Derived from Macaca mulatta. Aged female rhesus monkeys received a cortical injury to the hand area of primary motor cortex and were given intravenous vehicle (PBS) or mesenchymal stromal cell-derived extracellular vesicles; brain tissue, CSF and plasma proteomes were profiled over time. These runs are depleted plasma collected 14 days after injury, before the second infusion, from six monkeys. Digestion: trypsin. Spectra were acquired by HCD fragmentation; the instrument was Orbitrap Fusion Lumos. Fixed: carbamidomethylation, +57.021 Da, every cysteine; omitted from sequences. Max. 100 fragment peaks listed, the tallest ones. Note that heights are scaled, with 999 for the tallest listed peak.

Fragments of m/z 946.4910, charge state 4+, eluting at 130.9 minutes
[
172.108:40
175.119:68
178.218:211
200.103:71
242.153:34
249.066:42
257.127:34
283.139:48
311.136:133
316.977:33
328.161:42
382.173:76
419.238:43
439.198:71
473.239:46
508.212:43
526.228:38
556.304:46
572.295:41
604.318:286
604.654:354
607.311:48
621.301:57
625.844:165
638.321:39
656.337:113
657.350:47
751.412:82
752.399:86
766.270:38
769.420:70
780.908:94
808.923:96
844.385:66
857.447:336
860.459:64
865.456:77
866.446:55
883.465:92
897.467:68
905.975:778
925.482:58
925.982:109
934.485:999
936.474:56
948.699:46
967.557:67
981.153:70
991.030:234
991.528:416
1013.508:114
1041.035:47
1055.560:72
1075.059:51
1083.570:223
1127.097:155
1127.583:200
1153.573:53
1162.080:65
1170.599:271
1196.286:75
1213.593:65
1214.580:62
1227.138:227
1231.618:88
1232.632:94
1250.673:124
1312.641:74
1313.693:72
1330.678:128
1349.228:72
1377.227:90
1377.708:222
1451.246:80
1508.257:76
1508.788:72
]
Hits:
* QAGAAGSLLNFGSGVLSSGQLGPPGPPDAPDRAALHPFR | firm, 99%
PTMs: none; Molecular formula: C167H260N50O51; Calculated mass: 3781.9289 Da; Error: +1.6 ppm; Backbone bonds with an ion: 22 of 38; Protein match: Inter-alpha-trypsin inhibitor heavy chain 4 (ITIH4, F7GAF7); Protein's organism: Macaca mulatta
Peaks accounted for: 172.108: a2, 175.119: y1, 200.103: b2, 257.127: b3, 311.136: b4-17, 328.161: b4, 382.173: b5-17, 419.238: y3, 439.198: b6-17, 526.228: b7-17, 556.304: y4, 604.318: y17^3+, 604.654: y17^3+ 13C, 625.844: y11^2+, 638.321: b8-18, 656.337: b8, 751.412: b9-18, 752.399: b9-17, 769.420: b9, 808.923: y15^2+, 857.447: y16^2+, 865.456: b10-18, 866.446: b10-17, 883.465: b10, 897.467: y17-17^2+, 905.975: y17^2+, 925.482: y18-18^2+, 925.982: y18-17^2+, 934.485: y18^2+, 967.557: y8, 991.030: y19^2+, 991.528: y19^2+ 13C, 1013.508: b11-17, 1075.059: y21-17^2+, 1083.570: y21^2+, 1127.097: y22^2+, 1162.080: y23-17^2+, 1170.599: y23^2+, 1213.593: b14-18, 1214.580: b14-17, 1227.138: y24^2+, 1231.618: b14, 1232.632: b14 13C, 1250.673: y11, 1330.678: b15, 1377.227: y28^2+